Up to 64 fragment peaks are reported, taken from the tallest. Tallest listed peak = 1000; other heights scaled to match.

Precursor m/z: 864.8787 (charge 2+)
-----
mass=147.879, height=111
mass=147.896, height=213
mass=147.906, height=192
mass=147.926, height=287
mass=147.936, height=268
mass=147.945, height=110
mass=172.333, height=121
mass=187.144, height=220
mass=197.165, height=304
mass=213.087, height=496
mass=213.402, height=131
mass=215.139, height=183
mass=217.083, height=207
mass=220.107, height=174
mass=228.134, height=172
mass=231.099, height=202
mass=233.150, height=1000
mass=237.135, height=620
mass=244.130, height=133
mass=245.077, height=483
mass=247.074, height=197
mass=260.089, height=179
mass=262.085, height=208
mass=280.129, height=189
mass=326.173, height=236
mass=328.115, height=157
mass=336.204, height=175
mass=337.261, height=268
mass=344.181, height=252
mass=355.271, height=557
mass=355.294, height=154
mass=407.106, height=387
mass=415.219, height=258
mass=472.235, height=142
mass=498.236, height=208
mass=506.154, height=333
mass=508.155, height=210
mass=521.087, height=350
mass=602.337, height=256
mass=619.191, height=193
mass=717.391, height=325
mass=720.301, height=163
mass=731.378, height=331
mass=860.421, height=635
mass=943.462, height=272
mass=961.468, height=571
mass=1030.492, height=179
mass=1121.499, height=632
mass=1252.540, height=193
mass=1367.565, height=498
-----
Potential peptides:
  KLISC[Carbamidomethyl]EETC[Carbamidomethyl]MDETL - 99%
Formula: C69H117N17O28S3
Calculated monoisotopic mass: 1727.7416 Da
Precursor mass error: +0.7 ppm
Cleavages seen: 9 of 13
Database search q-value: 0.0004
Peak annotations:
| m/z | ion |
|---|---|
| 213.087 | int. ET-H2O |
| 215.139 | y2-H2O |
| 217.083 | int. DE-CO |
| 231.099 | int. ET |
| 233.150 | y2 |
| 245.077 | int. DE |
| 247.074 | int. MD |
| 262.085 | int. TC[Carbamidomethyl] |
| 337.261 | b3-H2O |
| 344.181 | y3-H2O |
| 355.271 | b3 |
| 407.106 | int. C[Carbamidomethyl]MD |
| 472.235 | b8-H2O^2 |
| 506.154 | int. SC[Carbamidomethyl]EE |
| 508.155 | int. TC[Carbamidomethyl]MD |
| 602.337 | b5 |
| 731.378 | b6 |
| 860.421 | b7 |
| 943.462 | b8-H2O |
| 961.468 | b8 |
| 1121.499 | b9 |
| 1252.540 | b10 |
| 1367.565 | b11 |

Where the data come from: Source organism: Caenorhabditis elegans. Sample details: strain: syp-4::ha(ie29); gfp::cosa-1(meIs8); genotype: HA-tagged SYP-4, GFP-tagged COSA-1; material: meiotic nuclei from germline; time: young adult (48 hours after L1); medium: peptone-enriched nematode growth medium with E. coli OP50; treatment: bait: anti-HA antibody (SYP-4::HA); extract: anti-HA immunoprecipitation, in-gel digestion. Peptides were generated by digestion with chymotrypsin.